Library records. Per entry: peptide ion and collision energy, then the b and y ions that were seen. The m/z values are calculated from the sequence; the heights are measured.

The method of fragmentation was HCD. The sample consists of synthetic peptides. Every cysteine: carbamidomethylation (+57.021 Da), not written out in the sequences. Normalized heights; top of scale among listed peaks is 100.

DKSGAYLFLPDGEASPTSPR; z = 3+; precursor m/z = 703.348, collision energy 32
175.119	1	y1
244.129	4	b2
272.172	10	y2
279.156	27	y5^2
322.672	2	y6^2
359.204	9	y3
368.187	2	b7^2
459.220	6	b5
460.251	11	y4
557.304	78	y5
613.804	9	y12^2
622.283	15	b6
644.336	71	y6
715.373	65	y7
735.367	54	b7
844.416	9	y8
882.436	59	b8
901.437	51	y9
995.520	36	b9
1016.464	34	y10
1113.517	100	y11
1207.599	2	b11

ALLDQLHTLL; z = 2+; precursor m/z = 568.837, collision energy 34
132.102	11	y1
185.128	100	b2
245.186	5	y2
298.213	9	b3
346.234	2	y3
413.239	4	b4
446.748	1	b8^2
476.777	5	y8^2
483.293	45	y4
541.298	3	b5
596.377	11	y5
654.382	2	b6
724.435	15	y6
791.441	4	b7
839.462	60	y7
892.489	11	b8
952.546	65	y8
1005.573	3	b9
1065.630	3	y9

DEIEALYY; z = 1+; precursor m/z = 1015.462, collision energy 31
245.077	87	b2
345.145	22	y2
358.161	74	b3
487.203	69	b4
558.241	100	b5
671.325	15	b6

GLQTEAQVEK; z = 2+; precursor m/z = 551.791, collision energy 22
147.113	10	y1
171.113	33	b2
276.155	12	y2
299.171	35	b3
375.224	11	y3
400.219	11	b4
466.738	100	y8^2
503.282	11	y4
523.280	3	y9^2
529.262	9	b5
574.320	31	y5
600.299	3	b6
703.362	17	y6
728.357	2	b7
804.410	53	y7
827.426	3	b8
932.468	16	y8
956.468	3	b9

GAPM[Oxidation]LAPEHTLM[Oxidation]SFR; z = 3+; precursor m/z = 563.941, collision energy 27
454.226	25	y7^2
556.255	12	y4
567.274	100	y9^2
567.784	37	b11^2
602.793	75	y10^2
659.335	87	y11^2
669.339	25	y5
732.852	50	y12^2
770.387	37	y6
781.379	62	y13^2
1133.541	12	y9

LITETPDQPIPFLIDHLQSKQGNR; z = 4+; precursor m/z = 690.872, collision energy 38
175.119	15	y1
227.175	38	b2
289.162	2	y2
328.223	9	b3
345.188	1	y6^2
346.183	18	y3
457.266	7	b4
465.759	3	y8^2
474.242	20	y4
534.289	28	y9^2
551.634	4	y14^3
558.313	23	b5
591.802	15	y10^2
602.337	11	y5
648.344	19	y11^2
689.369	34	y6
704.886	26	y12^2
770.393	7	b7
778.421	19	y13^2
817.427	55	y7
826.947	100	y14^2
883.489	3	y15^2
898.452	20	b8
930.512	36	y8
932.015	8	y16^2
995.504	1	b9
1053.558	2	y18^2
1067.570	51	y9
1182.597	42	y10
1295.682	18	y11
1408.766	7	y12
1555.834	2	y13
1652.887	6	y14

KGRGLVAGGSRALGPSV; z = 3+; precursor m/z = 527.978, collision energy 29
118.086	12	y1
205.118	2	y2
302.171	9	y3
306.203	8	b6^2
341.722	10	b7^2
342.225	4	b3
359.193	6	y4
370.232	3	b8^2
422.238	2	y9^2
486.267	1	y11^2
512.330	1	b5
520.310	3	b11^2
555.828	3	b12^2
611.399	5	b6
612.370	23	b13^2
640.881	100	b14^2
682.436	3	b7
699.415	1	y7
727.415	4	y16^2
732.923	39	b16^2
786.447	2	y8
843.468	3	y9
900.490	9	y10
971.527	4	y11

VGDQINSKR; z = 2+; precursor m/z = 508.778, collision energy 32
175.119	57	y1
272.124	22	b3
303.214	21	y2
373.219	33	y6^2
390.246	20	y3
430.733	35	y7^2
459.244	100	y8^2
504.289	97	y4
617.373	85	y5
745.432	21	y6
917.480	71	y8

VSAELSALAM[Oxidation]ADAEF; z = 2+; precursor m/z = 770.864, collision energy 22
166.086	23	y1
187.108	3	b2
295.129	10	y2
366.166	3	y3
387.187	4	b4
481.193	3	y4
500.271	14	b5
552.230	7	y5
587.304	6	b6
658.341	15	b7
699.265	13	y6
771.425	100	b8
842.462	11	b9
883.387	10	y8
954.424	4	y9
989.497	9	b10
1041.456	6	y10
1060.534	6	b11
1154.540	2	y11
1175.561	11	b12
1246.598	12	b13
1375.641	8	b14

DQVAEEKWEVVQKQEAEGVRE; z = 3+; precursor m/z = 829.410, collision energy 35
244.093	100	b2
304.162	4	y2
343.161	21	b3
403.230	1	y3
414.198	6	b4
460.251	18	y4
523.267	8	y9^2
543.241	2	b5
587.297	2	y10^2
589.294	7	y5
636.831	2	y11^2
660.331	18	y6
686.365	3	y12^2
750.886	1	y13^2
785.399	2	b13^2
789.374	20	y7
800.378	1	b7
843.926	4	y14^2
907.973	4	y15^2
917.432	24	y8
972.495	4	y16^2
986.458	2	b8
1037.016	3	y17^2
1045.527	14	y9
1072.535	7	y18^2
1115.500	4	b9
1122.069	3	y19^2
1173.586	10	y10
1214.569	2	b10
1272.654	6	y11
1371.723	2	y12

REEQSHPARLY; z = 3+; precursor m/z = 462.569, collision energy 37
182.081	3	y1
286.151	4	b2
295.165	2	y2
310.182	12	y5^2
378.711	1	y6^2
384.175	4	b6^2
415.194	17	b3
451.266	4	y3
468.220	1	b8^2
522.303	19	y4
543.252	20	b4
619.356	100	y5
630.284	36	b5
756.415	3	y6
767.343	6	b6
843.447	1	y7

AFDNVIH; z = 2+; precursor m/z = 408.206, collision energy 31
156.077	100	y1
219.113	11	b2
269.161	40	y2
334.140	2	b3
368.229	6	y3
372.687	1	y6^2
482.272	11	y4
597.299	32	y5
744.367	3	y6